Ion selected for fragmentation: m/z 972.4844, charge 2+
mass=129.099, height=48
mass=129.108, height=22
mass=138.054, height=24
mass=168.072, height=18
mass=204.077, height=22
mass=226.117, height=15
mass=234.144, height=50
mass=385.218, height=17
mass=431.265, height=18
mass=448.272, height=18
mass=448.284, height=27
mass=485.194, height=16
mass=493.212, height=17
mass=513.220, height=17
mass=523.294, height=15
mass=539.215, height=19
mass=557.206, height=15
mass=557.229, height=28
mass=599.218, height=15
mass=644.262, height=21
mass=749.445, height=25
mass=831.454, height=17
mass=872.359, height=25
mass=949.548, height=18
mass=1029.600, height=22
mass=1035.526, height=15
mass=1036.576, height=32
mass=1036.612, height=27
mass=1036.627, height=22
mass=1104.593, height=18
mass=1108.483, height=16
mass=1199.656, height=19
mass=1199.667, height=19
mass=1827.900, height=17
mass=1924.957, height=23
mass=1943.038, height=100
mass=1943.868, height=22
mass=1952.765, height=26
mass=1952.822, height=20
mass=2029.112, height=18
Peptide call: [Gln->pyro-Glu]-QDSKDSTYSLSSTLTLSK
Est. probability: 99%
Formula: C82H134N20O34 | Precursor error: +8.8 ppm | Explained intensity: 28% | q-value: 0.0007 | Observed mass: 1942.954 Da
Ions assigned: 234.144 y2; 431.265 y4-NH3; 448.272 y4; 539.215 b5-H2O; 557.229 b5; 644.262 b6; 749.445 y7; 949.548 y9; 1036.576 y10; 1108.483 b10; 1199.656 y11

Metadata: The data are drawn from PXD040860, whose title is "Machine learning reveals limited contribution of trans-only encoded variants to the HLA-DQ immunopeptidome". The material is from Homo sapiens. Sample conditions: run type: fraction series; strain: IHW09075; material: HLA-homozygous B lymphoblastoid cells; medium: RPMI with 15% fetal bovine serum and sodium pyruvate; extract: HLA-DQ-bound peptides (SPVL3 antibody affinity eluate); fraction: RP-HPLC fraction 21. The spectra come from peptides that were not subjected to protease digestion. Measured on TripleTOF 5600.